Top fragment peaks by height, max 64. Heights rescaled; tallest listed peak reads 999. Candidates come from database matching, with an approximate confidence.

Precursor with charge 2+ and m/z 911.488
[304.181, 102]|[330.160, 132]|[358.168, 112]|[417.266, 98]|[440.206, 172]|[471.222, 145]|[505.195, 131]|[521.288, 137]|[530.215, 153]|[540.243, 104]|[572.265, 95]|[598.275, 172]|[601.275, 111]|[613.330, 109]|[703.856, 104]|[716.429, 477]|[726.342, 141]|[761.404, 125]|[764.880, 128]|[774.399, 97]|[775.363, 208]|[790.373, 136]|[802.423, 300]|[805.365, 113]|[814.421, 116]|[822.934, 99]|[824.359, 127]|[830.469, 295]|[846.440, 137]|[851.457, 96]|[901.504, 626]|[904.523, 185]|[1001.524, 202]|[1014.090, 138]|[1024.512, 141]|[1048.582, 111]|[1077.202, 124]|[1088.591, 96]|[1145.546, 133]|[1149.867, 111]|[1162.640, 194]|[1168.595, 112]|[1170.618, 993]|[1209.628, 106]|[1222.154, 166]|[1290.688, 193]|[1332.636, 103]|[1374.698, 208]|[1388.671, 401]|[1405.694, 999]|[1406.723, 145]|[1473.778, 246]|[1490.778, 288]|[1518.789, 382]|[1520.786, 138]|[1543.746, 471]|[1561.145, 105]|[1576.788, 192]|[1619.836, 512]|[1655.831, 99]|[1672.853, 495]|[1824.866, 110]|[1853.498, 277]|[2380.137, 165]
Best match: FLIDKVNAFNQDITAL
Confidence: 99%
Also possible: none found
Chemical formula: C84H132N20O25 | Theoretical neutral mass: 1820.9672 Da | Bonds covered: 9 of 15 | Protein: Interferon-induced GTP-binding protein Mx1 (MX1, P20591) | Species: Homo sapiens | Neutral mass: 1820.961 Da
Fragment matches: y3 (304.181) | internal DIT (330.160) | y4 (417.266) | internal NQDI (471.222) | internal FNQD (505.195) | b6 (716.429) | y7 (774.399) | b7 (830.469) | b8 (901.504) | b9 (1048.582) | b10 (1162.640) | b11 (1290.688) | b12-17 (1388.671) | b12 (1405.694) | a13 (1490.778) | b13 (1518.789) | b14 (1619.836) | b15-18 (1672.853)

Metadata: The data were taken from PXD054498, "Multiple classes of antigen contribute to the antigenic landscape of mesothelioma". The origin of the sample is Homo sapiens. Pleural effusion cells lysed; HLA class I complexes immunoprecipitated with W6/32 on Protein A resin, eluted with 10% acetic acid, filtered through a 5 kDa cutoff; Evosep One Whisper 20 SPD, timsTOF Pro 2 DDA with iRT peptides. Experimental condition: material: pleural effusion cells; clinical group: epithelioid malignant pleural mesothelioma; extract: HLA class I peptides (W6/32 immunoprecipitation). The peptides were not produced by a protease digestion step. The peptides were measured on Bruker Daltonics timsTOF series.